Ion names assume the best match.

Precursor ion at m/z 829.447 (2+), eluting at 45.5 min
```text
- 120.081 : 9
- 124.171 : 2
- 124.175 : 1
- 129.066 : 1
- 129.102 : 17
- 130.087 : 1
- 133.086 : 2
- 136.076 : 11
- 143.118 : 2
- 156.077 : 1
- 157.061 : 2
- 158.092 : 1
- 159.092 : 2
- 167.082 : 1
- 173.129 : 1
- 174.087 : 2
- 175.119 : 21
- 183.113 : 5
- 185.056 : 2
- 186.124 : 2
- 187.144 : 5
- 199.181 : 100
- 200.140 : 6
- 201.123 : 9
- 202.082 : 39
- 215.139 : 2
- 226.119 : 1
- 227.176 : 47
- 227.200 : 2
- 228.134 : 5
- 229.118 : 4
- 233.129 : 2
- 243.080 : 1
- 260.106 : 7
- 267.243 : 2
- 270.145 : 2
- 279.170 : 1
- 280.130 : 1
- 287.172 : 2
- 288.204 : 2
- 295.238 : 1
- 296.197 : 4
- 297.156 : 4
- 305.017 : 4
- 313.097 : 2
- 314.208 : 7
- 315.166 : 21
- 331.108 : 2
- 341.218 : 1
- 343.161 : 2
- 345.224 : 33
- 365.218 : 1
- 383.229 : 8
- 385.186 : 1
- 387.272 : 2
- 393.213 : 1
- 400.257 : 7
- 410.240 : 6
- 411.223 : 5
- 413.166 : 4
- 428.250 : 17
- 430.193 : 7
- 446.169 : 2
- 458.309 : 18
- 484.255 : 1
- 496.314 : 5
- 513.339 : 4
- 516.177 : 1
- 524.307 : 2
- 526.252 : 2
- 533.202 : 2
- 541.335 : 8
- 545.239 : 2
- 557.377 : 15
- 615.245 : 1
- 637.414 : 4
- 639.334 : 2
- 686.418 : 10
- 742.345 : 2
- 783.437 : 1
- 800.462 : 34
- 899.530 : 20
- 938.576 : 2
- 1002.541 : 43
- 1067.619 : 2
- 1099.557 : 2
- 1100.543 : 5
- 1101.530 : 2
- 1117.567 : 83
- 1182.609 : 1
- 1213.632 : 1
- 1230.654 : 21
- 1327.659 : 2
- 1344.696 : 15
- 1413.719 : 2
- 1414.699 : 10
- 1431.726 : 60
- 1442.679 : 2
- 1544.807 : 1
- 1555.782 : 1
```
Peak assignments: y1 at 175.12 | y2 at 288.20 | y3 at 345.22 | y4 at 458.31 | y5 at 557.38 | y6 at 686.42 | y7 at 800.46 | y8 at 899.53 | y9 at 1002.54 | y10 at 1117.57 | y11 at 1230.65 | y12 at 1344.70 | y13 at 1431.73 | y14 at 1544.81 | b2 at 227.18 | b3 at 314.21 | b4 at 428.25 | b5 at 541.34 | b10 at 1101.53 | y1-NH3 at 158.09 | y7-NH3 at 783.44 | y10-H2O at 1099.56 | y10-NH3 at 1100.54 | y11-NH3 at 1213.63 | y12-NH3 at 1327.66 | y13-H2O at 1413.72 | y13-NH3 at 1414.70 | b3-H2O at 296.20 | b4-H2O at 410.24 | b4-NH3 at 411.22 | b5-NH3 at 524.31 | b6-NH3 at 639.33 | b7-NH3 at 742.35 | a2 at 199.18 | a4 at 400.26 | a5 at 513.34 | internal IS-CO at 173.13 | internal SN-CO at 174.09 | internal IS-H2O at 183.11 | internal NL-CO at 200.14 | internal IS at 201.12 | internal SN at 202.08 | internal NL at 228.13 | internal LD at 229.12 | internal ISN-H2O at 297.16 | internal ISN at 315.17 | internal NLD at 343.16 | internal SNLD at 430.19 | internal NLDC at 446.17
Suggested sequence: IISNLDCVNEVIGIR, high, 99%
Intensity explained: 84%; Bonds covered: 14 of 14; Measured neutral mass: 1656.879 Da

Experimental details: The biological material was derived from Mus musculus. The sample: material: recombinant PPP2R1A protein; treatment: 893-diazirine UV crosslinking; dose: 10 µM probe. Enzyme: trypsin. Spectra were recorded on Q Exactive HF using HCD fragmentation.